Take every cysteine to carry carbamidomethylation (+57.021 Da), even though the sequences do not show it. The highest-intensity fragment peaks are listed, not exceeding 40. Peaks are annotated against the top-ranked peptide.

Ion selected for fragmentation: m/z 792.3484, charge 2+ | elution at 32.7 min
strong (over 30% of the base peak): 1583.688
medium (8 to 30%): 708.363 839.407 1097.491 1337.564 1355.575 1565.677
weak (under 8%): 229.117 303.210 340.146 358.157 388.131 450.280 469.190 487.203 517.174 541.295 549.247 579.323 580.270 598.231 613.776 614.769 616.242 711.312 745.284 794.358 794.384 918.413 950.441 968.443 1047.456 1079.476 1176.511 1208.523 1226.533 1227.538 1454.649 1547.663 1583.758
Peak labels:
303.210 → y2 +RK
450.280 → y3 +F
579.323 → y4 +E
708.363 → y5 +E
839.407 → y6 +M
968.443 → y7 +E
1097.491 → y8 +E
549.247 → y8^2
1226.533 → y9 +E
613.776 → y9^2
1355.575 → y10 +E
1454.649 → y11 +V
229.117 → b2 +EV
358.157 → b3 +E
487.203 → b4 +E
616.242 → b5 +E
745.284 → b6 +E
950.441 → y7-H2O
1079.476 → y8-H2O
1208.523 → y9-H2O
1337.564 → y10-H2O
340.146 → b3-H2O
469.190 → b4-H2O
598.231 → b5-H2O
1583.688 → precursor
388.131 → int(EEE)
517.174 → int(EEEE)
1227.538 → y9 13C
Proposed sequence: EVEEEEMEEFRK (confidence 99%)
Calculated mass: 1582.6821 Da
Error: +0.1 ppm
Share of listed intensity explained: 82%
Backbone bonds with an ion: 10 of 11
Observed mass: 1582.682 Da
Stretches of unproven order: R11-K12

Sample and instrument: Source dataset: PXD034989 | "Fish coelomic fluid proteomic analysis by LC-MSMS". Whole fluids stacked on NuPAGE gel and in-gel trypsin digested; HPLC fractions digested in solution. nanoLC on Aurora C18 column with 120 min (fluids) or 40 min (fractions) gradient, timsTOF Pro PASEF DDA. Proteins were digested with trypsin. Spectra from timsTOF Pro.